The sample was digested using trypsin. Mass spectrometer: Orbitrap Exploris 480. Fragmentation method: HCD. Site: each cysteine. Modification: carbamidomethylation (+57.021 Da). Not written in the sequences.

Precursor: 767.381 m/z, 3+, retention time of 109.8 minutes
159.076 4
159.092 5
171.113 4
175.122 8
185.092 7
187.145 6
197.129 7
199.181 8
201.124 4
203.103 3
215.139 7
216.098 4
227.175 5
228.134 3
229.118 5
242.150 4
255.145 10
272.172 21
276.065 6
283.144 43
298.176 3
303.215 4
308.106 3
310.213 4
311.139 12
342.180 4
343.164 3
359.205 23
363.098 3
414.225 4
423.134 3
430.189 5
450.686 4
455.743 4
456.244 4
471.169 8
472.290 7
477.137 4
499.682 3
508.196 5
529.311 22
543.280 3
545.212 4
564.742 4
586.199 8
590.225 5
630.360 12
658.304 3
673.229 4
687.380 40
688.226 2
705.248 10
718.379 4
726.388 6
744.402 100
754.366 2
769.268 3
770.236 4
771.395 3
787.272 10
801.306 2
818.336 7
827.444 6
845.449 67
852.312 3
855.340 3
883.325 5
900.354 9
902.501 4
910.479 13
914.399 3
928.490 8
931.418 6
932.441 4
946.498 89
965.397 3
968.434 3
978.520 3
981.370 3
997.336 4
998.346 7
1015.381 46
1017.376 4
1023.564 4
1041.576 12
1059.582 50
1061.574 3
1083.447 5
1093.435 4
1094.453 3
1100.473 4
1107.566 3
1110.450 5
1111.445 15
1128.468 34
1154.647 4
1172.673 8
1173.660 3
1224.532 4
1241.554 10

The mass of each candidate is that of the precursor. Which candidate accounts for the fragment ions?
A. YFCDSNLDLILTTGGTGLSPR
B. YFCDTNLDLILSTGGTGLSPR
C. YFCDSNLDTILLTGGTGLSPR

Answer: A
Matched b and y ions by option: 21 for A, 12 for B and 16 for C.

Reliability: 99%
Fragment ions: internal TG (159.076) | internal GL (171.113) | y1 (175.122) | internal SP (185.092) | internal LT-CO (187.145) | internal LT-H2O (197.129) | internal LI-CO (199.181) | internal LS (201.124) | internal TT (203.103) | internal LT (215.139) | internal TGG (216.098) | internal LI (227.175) | y4-NH3++ (228.134) | internal LD (229.118) | y2-NH3 (255.145) | y2 (272.172) | internal CD (276.065) | a2 (283.144) | internal LSP (298.176) | internal FC (308.106) | b2 (311.139) | y3-NH3 (342.180) | internal NLD (343.164) | y3 (359.205) | internal CDS (363.098) | y9-H2O++ (414.225) | internal FCD (423.134) | internal NLDL (456.244) | b3 (471.169) | y4 (472.290) | internal CDSN (477.137) | y5 (529.311) | b4 (586.199) | y6 (630.360) | b5 (673.229) | y7 (687.380) | y8-H2O (726.388) | y8 (744.402) | b6-H2O (769.268) | b6 (787.272) | y9-H2O (827.444) | y9 (845.449) | b7-NH3 (883.325) | b7 (900.354) | y10-H2O (928.490) | y10 (946.498) | b8 (1015.381) | y11-H2O (1041.576) | y11 (1059.582) | a9 (1100.473) | b9-H2O (1110.450) | b9-NH3 (1111.445) | b9 (1128.468) | y12-H2O (1154.647) | y12 (1172.673) | b10-NH3 (1224.532) | b10 (1241.554)